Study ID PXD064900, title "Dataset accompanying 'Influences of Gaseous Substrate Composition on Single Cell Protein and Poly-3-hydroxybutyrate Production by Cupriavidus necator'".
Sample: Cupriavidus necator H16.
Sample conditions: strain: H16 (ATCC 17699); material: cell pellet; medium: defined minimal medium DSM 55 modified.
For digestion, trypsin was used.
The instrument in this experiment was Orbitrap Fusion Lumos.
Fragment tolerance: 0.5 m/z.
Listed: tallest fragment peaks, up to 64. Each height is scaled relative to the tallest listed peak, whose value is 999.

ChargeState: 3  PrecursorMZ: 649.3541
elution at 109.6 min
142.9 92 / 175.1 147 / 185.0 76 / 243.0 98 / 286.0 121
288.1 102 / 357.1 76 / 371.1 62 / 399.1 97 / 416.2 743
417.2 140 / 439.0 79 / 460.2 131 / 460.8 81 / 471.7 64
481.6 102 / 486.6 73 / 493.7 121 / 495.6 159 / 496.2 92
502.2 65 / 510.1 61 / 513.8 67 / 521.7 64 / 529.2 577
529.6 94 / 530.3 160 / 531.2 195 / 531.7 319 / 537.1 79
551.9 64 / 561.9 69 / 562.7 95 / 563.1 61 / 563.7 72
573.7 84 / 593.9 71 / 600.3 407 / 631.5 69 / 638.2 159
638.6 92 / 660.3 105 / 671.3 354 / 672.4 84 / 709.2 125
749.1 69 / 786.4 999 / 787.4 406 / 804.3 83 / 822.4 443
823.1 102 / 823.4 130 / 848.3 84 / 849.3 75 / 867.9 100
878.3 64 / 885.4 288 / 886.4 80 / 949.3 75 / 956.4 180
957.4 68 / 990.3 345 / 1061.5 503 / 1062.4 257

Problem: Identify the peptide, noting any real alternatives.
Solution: IALHGQSDPAAVDAALGALR
Est. probability: 99%
Lower-ranked matches: none in contention

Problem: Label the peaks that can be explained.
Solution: 175.1 is y1 | 288.1 is y2 | 416.2 is y4 | 529.2 is y5 | 600.3 is y6 | 671.3 is y7 | 786.4 is y8 | 885.4 is y9 | 956.4 is y10 | 562.7 is y12++ | 185.0 is b2 | 822.4 is b8 | 460.2 is b9++ | 990.3 is b10 | 495.6 is b10++ | 1061.5 is b11 | 531.7 is b11++ | 638.2 is b13++ | 709.2 is b15++ | 399.1 is y4-NH3 | 804.3 is b8-H2O | 486.6 is b10-H2O++ | 672.4 is y7 13C | 787.4 is y8 13C | 957.4 is y10 13C | 1062.4 is b11 13C

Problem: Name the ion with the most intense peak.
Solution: The peak at m/z 786.4 is assigned to y8, which represents the last 8 residues (DAALGALR), charge 1+.

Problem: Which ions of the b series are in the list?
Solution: b2, b8, b9, b10, b11, b13 and b15.

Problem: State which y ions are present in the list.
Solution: y1, y2, y4, y5, y6, y7, y8, y9, y10 and y12.

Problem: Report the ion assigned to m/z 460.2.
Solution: It is b9++ at m/z 460.2: the first 9 residues (IALHGQSDP), charge 2+.